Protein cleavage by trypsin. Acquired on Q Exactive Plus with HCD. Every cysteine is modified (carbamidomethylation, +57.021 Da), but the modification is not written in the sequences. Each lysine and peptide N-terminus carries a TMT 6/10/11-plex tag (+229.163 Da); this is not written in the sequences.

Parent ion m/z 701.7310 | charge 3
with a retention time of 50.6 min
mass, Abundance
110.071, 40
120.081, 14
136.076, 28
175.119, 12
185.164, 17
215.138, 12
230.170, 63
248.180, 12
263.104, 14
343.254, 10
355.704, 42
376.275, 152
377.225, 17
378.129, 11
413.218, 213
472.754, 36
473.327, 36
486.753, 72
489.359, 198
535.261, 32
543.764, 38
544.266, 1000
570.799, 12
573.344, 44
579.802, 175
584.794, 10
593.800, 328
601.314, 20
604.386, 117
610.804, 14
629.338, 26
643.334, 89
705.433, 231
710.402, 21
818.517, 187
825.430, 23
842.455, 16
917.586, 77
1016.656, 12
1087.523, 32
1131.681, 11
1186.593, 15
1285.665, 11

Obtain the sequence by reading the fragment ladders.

The precursor sits at m/z 701.7310 with charge 3+, so the neutral mass is 2102.171 Da.

The y ladder begins at 19.018 (water plus a proton) and is read from the C-terminus:
y1 376.275: +357.257 = K(+229.16)
y2 489.359: +113.084 = L/I
y3 604.386: +115.027 = D
y4 705.433: +101.047 = T
y5 818.517: +113.084 = L/I
y6 917.586: +99.069 = V
y7 1016.656: +99.070 = V
y8 1131.681: +115.025 = D
Remainder from the last y ion to MH+: 971.50 = an unresolved gap

From a start of one proton (1.007), the b ions read from the N-terminal end:
b1 343.254: +342.247 = L/I with the terminal +229.16
b3 573.344: +230.090 = possibly E + T, or M + V
b4 710.402: +137.058 = H
b5 825.430: +115.028 = D
b7 1087.523: +262.093 = possibly D + F, or M + M
b8 1186.593: +99.070 = V
b9 1285.665: +99.072 = V

The complement of y 1131.681 lies 147.07 from b 825.430: F

What the steps support is L[230.090 Da]HDFDVVLTDLK; they leave the rest open. Each L may be isoleucine.

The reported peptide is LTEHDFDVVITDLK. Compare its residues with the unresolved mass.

Gap 230.090 -> TE (230.090)
The whole peptide comes to 2102.167 Da, against 2102.171 measured.

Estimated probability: 99%
Ions assigned:
* 376.275 = y1
* 489.359 = y2
* 604.386 = y3
* 705.433 = y4
* 818.517 = y5
* 917.586 = y6
* 1016.656 = y7
* 1131.681 = y8
* 343.254 = b1
* 573.344 = b3
* 710.402 = b4
* 355.704 = b4^2
* 825.430 = b5
* 413.218 = b5^2
* 486.753 = b6^2
* 1087.523 = b7
* 544.266 = b7^2
* 1186.593 = b8
* 593.800 = b8^2
* 1285.665 = b9
* 643.334 = b9^2
* 535.261 = b7-H2O^2
* 584.794 = b8-H2O^2
* 215.138 = int(IT)
* 263.104 = int(DF)
* 378.129 = int(DFD)
* 110.071 = imm. H
* 120.081 = imm. F
* 230.170 = whole tag